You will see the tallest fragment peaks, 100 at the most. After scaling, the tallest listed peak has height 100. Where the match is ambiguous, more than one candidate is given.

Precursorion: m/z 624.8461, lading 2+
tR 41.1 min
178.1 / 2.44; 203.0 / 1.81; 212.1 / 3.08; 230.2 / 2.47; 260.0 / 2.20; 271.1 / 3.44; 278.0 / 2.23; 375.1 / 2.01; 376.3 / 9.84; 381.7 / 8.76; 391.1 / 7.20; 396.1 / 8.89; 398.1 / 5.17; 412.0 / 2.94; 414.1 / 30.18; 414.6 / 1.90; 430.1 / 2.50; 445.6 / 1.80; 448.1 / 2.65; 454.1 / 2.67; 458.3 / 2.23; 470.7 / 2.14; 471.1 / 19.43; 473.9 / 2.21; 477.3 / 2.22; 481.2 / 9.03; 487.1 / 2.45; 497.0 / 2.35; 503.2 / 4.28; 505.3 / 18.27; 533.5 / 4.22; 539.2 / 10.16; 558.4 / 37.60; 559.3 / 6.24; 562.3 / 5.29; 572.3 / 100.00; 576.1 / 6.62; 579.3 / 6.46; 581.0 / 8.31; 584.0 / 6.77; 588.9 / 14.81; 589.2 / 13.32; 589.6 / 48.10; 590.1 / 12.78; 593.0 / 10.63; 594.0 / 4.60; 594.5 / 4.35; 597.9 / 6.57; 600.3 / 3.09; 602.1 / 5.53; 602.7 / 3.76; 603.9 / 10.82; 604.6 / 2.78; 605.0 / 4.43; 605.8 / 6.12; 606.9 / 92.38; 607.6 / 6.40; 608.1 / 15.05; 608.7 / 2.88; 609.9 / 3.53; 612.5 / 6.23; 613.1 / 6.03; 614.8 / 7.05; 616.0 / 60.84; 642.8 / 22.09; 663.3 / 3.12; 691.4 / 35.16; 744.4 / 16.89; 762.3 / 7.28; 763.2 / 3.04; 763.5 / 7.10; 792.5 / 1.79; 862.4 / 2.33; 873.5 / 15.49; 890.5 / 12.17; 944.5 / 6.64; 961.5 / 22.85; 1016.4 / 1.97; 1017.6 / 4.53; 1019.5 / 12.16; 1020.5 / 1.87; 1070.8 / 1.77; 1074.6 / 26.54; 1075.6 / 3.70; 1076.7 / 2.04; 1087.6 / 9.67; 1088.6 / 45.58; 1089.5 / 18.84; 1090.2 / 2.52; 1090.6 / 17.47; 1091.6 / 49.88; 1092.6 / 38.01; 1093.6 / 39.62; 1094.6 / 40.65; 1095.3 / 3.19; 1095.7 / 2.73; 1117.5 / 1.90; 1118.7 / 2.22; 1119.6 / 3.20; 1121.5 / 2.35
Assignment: (tmtpro)-AEGEAQAIR
Confidence in the match: 0.99
PTMs: a TMTpro tag on the N-terminus
Formula: C46[13C]7H90N14[15N]2O18
Theoretical neutral mass: 1247.6795 Da
Precursor mass error: -1.4 ppm
From protein: Stomatin/prohibitin-family membrane protease subunit YbbK (KY5_1699c, A0A291Q5F4)
Residues the ladder does not order: none
Fragment annotation:
- precursor-18^2, 616.0
- y5, 558.4
- b4, 691.4
- b8, 1074.6
- b7, 961.5
- b2, 505.3
- y7, 744.4
- y8, 873.5
- b6, 890.5
- b1, 376.3
- b5, 762.3
- b7-17, 944.5
- y5 iso1, 559.3
- b3, 562.3
- b8 iso1, 1075.6
- b5 iso1, 763.2
- a2, 477.3

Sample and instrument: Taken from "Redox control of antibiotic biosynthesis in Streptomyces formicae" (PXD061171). The biological material was derived from Streptomyces formicae. Peptides were produced with trypsin as the protease. Which instrument and fragmentation? Orbitrap Eclipse and CID. The fragment scans are low resolution (about ±0.5 m/z).